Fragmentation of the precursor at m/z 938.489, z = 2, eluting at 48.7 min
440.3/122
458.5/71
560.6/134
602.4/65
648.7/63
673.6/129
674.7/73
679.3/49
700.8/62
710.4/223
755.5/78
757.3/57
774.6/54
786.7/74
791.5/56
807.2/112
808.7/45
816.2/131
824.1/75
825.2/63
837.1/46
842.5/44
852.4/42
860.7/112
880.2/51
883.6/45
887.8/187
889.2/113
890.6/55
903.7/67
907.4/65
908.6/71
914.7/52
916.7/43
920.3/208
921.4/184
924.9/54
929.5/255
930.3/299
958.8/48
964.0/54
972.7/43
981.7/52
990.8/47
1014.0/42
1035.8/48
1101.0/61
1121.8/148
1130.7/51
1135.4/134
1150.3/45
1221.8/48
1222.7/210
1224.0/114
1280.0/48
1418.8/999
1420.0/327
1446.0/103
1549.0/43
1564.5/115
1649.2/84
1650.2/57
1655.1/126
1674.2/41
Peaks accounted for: y5 at 560.6 | y6 at 673.6 | y7 at 786.7 | y8 at 887.8 | y10 at 1121.8 | y11 at 1222.7 | y13 at 1418.8 | y14 2+ at 774.6 | y15 at 1649.2 | y16 2+ at 889.2 | b4 at 458.5 | b7 at 755.5 | b8 at 842.5 | b13 at 1446.0 | y15-H2O 2+ at 816.2 | b4-H2O at 440.3 | b9-NH3 at 972.7 | b15-H2O at 1655.1 | prec-H2O 2+ at 929.5 | y6 iso1 at 674.7 | y15 iso1 at 1650.2
Possible sequences:
1. VQTEPVTSM[Oxidation]TIIEQVGK, 99%
Mods: oxidation on M9
Chemical formula: C80H138N20O29S
Protein's organism: Homo sapiens
Observed mass: 1874.963 Da

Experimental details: Sample organism: Homo sapiens. Enzymatic digestion was performed using trypsin. Measured on LTQ Orbitrap Velos (CID). Low-resolution MS/MS; allow 0.5 m/z on fragment masses.